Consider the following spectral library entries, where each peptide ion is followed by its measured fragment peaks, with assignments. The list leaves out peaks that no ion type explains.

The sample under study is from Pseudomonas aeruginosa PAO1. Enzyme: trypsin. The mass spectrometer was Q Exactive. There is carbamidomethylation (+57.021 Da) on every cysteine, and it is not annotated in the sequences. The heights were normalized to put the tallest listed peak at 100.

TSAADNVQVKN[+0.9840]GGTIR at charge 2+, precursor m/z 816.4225
[
161.093 6% "a2"
171.077 7% "b2-H2O"
175.119 35% "y1"
189.086 6% "b2"
242.113 22% "b3-H2O"
260.124 16% "b3"
446.189 6% "b5"
503.294 66% "y5"
543.204 6% "b6-NH3"
560.235 6% "b6"
593.833 30% "y11(2+)"
618.321 100% "y6"
642.273 6% "b7-NH3"
651.347 9% "y12(2+)"
659.299 20% "b7"
686.865 19% "y13(2+)"
722.383 29% "y14(2+)"
746.417 45% "y7"
765.891 8% "y15(2+)"
807.410 10% "precursor-H2O(2+)"
845.487 33% "y8"
886.439 6% "b9"
973.539 65% "y9"
1072.619 19% "y10"
1129.557 8% "b11"
1186.653 11% "y11"
1301.685 20% "y12"
]
P(correct): 99%

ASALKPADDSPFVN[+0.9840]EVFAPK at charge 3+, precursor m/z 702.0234
[
147.112 14% "y1"
159.078 12% "b2"
212.103 41% "b3-H2O"
217.134 40% "internal PF-CO"
226.154 10% "y2-H2O"
230.113 24% "b3"
244.165 100% "y2"
245.078 8% "internal N[+0.9840]E"
245.128 37% "internal PF"
315.202 55% "y3"
343.198 25% "b4"
344.147 9% "internal VN[+0.9840]E"
462.273 27% "y4"
469.732 9% "b10-H2O(2+)"
486.184 23% "internal PADDS"
561.336 10% "y5"
574.804 40% "y10(2+)"
690.381 25% "y6"
696.356 11% "precursor-NH3(3+)"
805.413 96% "y7"
869.445 29% "b9"
904.480 87% "y8"
938.456 50% "b10-H2O"
956.463 85% "b10"
1051.546 38% "y9"
1148.609 24% "y10"
]
P(correct): 98%

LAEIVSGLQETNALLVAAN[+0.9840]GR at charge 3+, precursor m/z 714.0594
[
157.133 17% "a2"
158.092 10% "y1-NH3"
175.118 18% "y1"
185.128 30% "b2"
232.140 60% "y2"
314.170 52% "b3"
347.165 11% "y3"
399.258 13% "a4"
413.239 13% "internal AEIV"
418.204 29% "y4"
427.254 26% "b4"
489.241 80% "y5"
498.330 5% "a5"
526.323 21% "b5"
588.308 100% "y6"
670.371 6% "b7"
701.393 75% "y7"
783.463 5% "b8"
814.474 40% "y8"
885.516 19% "y9"
999.551 17% "y10"
1100.608 19% "y11"
1326.693 23% "b13"
]
P(correct): 99%

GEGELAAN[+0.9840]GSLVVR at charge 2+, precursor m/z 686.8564
[
102.055 6% "Imm-E"
159.075 8% "a2"
175.119 21% "y1"
187.071 37% "b2"
226.081 3% "b3-H2O"
243.131 3% "internal EL"
244.092 20% "b3"
258.108 3% "internal AAN[+0.9840]"
274.186 3% "y2"
300.154 20% "internal GEL"
345.140 11% "a4"
355.123 8% "b4-H2O"
371.191 3% "internal GELA"
373.135 14% "b4"
458.221 9% "a5"
486.216 3% "b5"
539.245 6% "b6-H2O"
557.253 7% "b6"
630.395 29% "y6"
745.420 69% "y7"
816.457 100% "y8"
887.496 88% "y9"
1000.580 34% "y10"
1129.634 4% "y11"
]
P(correct): 99%

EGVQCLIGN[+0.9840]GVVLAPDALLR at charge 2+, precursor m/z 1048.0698
[
175.119 6% "y1"
187.071 2% "b2"
228.134 2% "internal VQ"
268.128 3% "b3-H2O"
285.155 2% "internal GVQ"
286.138 6% "b3"
288.202 3% "y2"
289.096 3% "internal QC"
387.205 2% "internal CLI"
396.186 8% "b4-H2O"
402.178 5% "internal QCL"
414.198 7% "b4"
472.323 15% "y4"
556.216 13% "b5-H2O"
574.228 7% "b5"
659.321 5% "a6"
669.305 10% "b6-H2O"
670.292 3% "b6-NH3"
684.402 40% "y6"
687.309 14% "b6"
755.441 30% "y7"
782.384 5% "b7-H2O"
800.397 8% "b7"
857.420 2% "b8"
868.525 23% "y8"
967.592 31% "y9"
1066.661 7% "y10"
1123.684 32% "y11"
1128.545 2% "b11"
1238.709 18% "y12"
1278.712 2% "y13-NH3"
1295.728 100% "y13"
1408.815 39% "y14"
1521.912 13% "y15"
1681.932 11% "y16"
]
P(correct): 99%